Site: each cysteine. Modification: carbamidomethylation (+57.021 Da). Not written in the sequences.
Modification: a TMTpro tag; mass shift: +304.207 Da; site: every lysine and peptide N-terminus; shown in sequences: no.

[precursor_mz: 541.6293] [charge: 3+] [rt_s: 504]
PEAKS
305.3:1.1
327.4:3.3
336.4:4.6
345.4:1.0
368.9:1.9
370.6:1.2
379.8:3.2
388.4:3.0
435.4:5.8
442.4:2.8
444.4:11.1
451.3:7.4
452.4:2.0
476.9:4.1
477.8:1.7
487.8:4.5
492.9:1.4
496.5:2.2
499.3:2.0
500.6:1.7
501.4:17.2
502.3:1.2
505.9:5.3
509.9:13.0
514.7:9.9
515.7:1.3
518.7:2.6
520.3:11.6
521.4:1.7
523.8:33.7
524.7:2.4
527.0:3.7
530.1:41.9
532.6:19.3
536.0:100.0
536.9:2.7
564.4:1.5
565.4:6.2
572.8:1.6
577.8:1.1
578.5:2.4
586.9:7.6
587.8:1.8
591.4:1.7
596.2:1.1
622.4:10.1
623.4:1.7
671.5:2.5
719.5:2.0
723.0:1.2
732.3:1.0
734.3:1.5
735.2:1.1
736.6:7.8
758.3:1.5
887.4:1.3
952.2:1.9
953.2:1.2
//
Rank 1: HTQSENGNK (prob. 99%)
Modified residues: only the fixed ones
Chemical formula: C55[13C]14H113N17[15N]4O23
Theoretical neutral mass: 1621.8669 Da
Protein match: PMS1 protein homolog 1 (PMS1, P54277)
Order taken from the database: T2-Q3
Peak annotations: 451.3: y1, 565.4: y2, 622.4: y3, 476.9: y6^2+, 442.4: b1, 671.5: b3, 379.8: b4^2+, 444.4: b5^2+, 501.4: b6^2+, 530.1: b7^2+, 586.9: b8^2+, 435.4: b5-H2O^2+, 536.0: prec-H2O^3+, 452.4: y1 isotope, 623.4: y3 isotope

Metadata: Species sampled: Homo sapiens. Recorded for this sample: material: cultured cells; health: pancreatic ductal adenocarcinoma (KRAS mutant); extract: total peptides (global proteome); multiplexed conditions: SCH772984 1 uM vs vehicle (DMSO), 1 h and 24 h; fraction: 16. Digest: trypsin. Note that the data were acquired on Orbitrap Fusion Lumos with CID fragmentation. Low-resolution MS/MS; allow 0.5 m/z on fragment masses.